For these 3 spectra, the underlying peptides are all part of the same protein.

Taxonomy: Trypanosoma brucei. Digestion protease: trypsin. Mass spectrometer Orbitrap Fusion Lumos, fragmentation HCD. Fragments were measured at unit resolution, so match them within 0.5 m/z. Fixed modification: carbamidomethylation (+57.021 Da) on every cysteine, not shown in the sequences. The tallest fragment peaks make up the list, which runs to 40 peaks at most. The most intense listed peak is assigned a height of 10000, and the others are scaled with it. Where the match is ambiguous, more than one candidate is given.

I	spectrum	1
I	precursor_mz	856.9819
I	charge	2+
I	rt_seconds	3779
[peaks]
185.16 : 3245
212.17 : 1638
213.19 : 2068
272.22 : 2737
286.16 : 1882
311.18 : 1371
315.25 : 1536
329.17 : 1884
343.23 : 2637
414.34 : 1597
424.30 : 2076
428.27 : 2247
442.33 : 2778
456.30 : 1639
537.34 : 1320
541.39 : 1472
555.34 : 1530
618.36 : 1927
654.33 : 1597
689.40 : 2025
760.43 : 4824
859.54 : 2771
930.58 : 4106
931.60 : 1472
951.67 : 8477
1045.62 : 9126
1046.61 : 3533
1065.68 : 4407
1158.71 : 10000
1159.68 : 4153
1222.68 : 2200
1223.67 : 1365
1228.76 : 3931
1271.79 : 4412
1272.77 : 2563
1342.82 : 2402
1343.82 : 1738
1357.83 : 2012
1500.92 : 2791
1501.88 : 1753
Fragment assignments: 272.22 = y_2 +PR, 618.36 = y_6, 689.40 = y_7 +A, 760.43 = y_8 +A, 859.54 = y_9 +V, 930.58 = y_10 +A, 1045.62 = y_11 +D, 1158.71 = y_12 +I, 1271.79 = y_13 +I, 1342.82 = y_14 +A, 1500.92 = y_16 +GT, 213.19 = b_2 +IV, 442.33 = b_5 +GTA, 555.34 = b_6 +I, 424.30 = b_5-18, 537.34 = b_6-18, 185.16 = a_2, 343.23 = a_4, 414.34 = a_5, 931.60 = y_10+i, 1046.61 = y_11+i, 1159.68 = y_12+i, 1272.77 = y_13+i, 1343.82 = y_14+i, 1501.88 = y_16+i
Peptide: IVGTAIIDAVAASTASPR
Est. probability: 0.99

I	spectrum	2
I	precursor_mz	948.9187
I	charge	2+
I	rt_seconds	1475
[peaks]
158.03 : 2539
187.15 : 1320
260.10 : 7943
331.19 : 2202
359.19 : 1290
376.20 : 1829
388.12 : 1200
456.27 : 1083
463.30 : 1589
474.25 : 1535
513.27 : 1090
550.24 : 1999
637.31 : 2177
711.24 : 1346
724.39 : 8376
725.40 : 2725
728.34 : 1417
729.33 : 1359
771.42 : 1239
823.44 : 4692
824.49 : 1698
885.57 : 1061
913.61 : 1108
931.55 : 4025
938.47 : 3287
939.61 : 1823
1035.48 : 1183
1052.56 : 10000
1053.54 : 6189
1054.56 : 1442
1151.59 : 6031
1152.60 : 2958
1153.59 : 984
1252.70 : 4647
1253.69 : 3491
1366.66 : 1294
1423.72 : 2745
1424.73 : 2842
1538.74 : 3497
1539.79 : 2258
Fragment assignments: 376.20 = y_4, 463.30 = y_5 +S, 550.24 = y_6 +S, 637.31 = y_7 +S, 724.39 = y_8 +S, 823.44 = y_9 +V, 938.47 = y_10 +D, 1052.56 = y_11 +N, 1151.59 = y_12 +V, 1252.70 = y_13 +T, 1366.66 = y_14 +N, 1423.72 = y_15 +G, 1538.74 = y_16 +D, 260.10 = b_3 +SGD, 359.19 = b_4 +V, 474.25 = b_5 +D, 1035.48 = y_11-17, 456.27 = b_5-18, 513.27 = b_6-18, 728.34 = b_8-18, 331.19 = a_4, 725.40 = y_8+i, 824.49 = y_9+i, 939.61 = y_10+i, 1053.54 = y_11+i, 1152.60 = y_12+i, 1253.69 = y_13+i, 1424.73 = y_15+i, 1539.79 = y_16+i
Peptide: SGDVDGNTVNDVSSSSGGSR
Est. probability: 0.99

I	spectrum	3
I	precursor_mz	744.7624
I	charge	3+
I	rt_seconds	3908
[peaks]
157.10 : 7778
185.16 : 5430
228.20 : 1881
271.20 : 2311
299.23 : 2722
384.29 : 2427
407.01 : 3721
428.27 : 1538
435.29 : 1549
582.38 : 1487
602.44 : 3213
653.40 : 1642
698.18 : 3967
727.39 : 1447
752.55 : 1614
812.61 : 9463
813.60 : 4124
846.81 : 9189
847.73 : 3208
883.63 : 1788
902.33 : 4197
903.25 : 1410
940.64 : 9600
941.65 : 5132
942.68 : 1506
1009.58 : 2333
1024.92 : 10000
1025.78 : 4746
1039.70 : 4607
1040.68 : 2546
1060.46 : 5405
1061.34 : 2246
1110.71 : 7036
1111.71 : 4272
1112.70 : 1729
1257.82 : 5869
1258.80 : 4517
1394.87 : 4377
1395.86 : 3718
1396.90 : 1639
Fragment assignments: 602.44 = y_5, 812.61 = y_7 +PL, 407.01 = y_7(2+), 883.63 = y_8 +A, 940.64 = y_9 +G, 1039.70 = y_10 +V, 1110.71 = y_11 +A, 1257.82 = y_12 +F, 1394.87 = y_13 +H, 698.18 = y_13(2+), 846.81 = y_16(2+) +PTV, 1024.92 = y_20(2+), 1060.46 = y_21(2+) +A, 185.16 = b_2 +LA, 299.23 = b_4 +GG, 384.29 = a_5, 157.10 = y_1-18 or a_2, 271.20 = a_4 or b_6(2+), 813.60 = y_7+i, 941.65 = y_9+i, 1040.68 = y_10+i, 1111.71 = y_11+i, 1258.80 = y_12+i, 1395.86 = y_13+i
Peptide: LAGGLEPTVHFAVGAPLSVLQR
Est. probability: 0.90

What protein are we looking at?
Uncharacterized protein (Tb05.28F8.800, Q57W22).

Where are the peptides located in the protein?
LAGGLEPTVHFAVGAPLSVLQR (308-329), SGDVDGNTVNDVSSSSGGSR (455-474), IVGTAIIDAVAASTASPR (615-632).

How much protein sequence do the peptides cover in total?
60 of 726 residues covered (8%).